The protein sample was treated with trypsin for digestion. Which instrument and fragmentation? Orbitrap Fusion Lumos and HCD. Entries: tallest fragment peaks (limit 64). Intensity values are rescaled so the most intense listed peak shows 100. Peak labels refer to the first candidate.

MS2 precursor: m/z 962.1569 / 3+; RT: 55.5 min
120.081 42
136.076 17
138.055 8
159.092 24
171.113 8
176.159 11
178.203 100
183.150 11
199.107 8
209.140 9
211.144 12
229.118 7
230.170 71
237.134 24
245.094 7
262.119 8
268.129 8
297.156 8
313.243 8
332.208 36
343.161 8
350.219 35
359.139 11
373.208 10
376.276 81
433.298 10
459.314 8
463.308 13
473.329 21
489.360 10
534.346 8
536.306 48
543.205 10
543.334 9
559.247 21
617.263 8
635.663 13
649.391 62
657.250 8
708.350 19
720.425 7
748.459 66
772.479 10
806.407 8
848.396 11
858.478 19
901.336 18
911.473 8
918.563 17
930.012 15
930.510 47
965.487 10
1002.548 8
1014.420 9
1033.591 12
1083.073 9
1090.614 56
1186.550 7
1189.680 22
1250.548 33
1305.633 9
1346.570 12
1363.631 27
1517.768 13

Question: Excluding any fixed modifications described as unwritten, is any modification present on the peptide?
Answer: Yes - oxidation on M5, carbamidomethylation on C23 and a TMT 6/10/11-plex tag on K24.

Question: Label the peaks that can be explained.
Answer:
- 376.276: y1
- 536.306: y2
- 649.391: y3
- 748.459: y4
- 918.563: y6
- 1033.591: y7
- 1090.614: y8
- 1189.680: y9
- 237.134: b2
- 350.219: b3
- 708.350: b6
- 1250.548: b11
- 1363.631: b12
- 848.396: b15(2+)
- 332.208: b3-18
- 1186.550: b11-64
- 617.263: b11-17(2+)
- 209.140: a2
- 171.113: int AV
- 183.150: int IP-28
- 211.144: int IP
- 229.118: int DL
- 245.094: int PM[Oxidation]
- 262.119: int FN
- 343.161: int AVGD
- 359.139: int PM[Oxidation]N
- 543.205: int PNTDD
- 120.081: F immonium
- 230.170: cleaved tag

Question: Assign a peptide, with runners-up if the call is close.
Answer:
#1 HVIPM[Oxidation]NPNTDDLFNAVGDGIVLC[Carbamidomethyl]K[TMT6plex] - almost certain

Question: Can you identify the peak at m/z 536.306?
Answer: The peak at m/z 536.306 is assigned to y2, which represents the last 2 residues (CK), charge 1+.

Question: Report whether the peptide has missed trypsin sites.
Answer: No missed cleavages.

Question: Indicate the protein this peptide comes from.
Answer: Plastin-2 (Lcp1, Q61233), residues 142 to 165.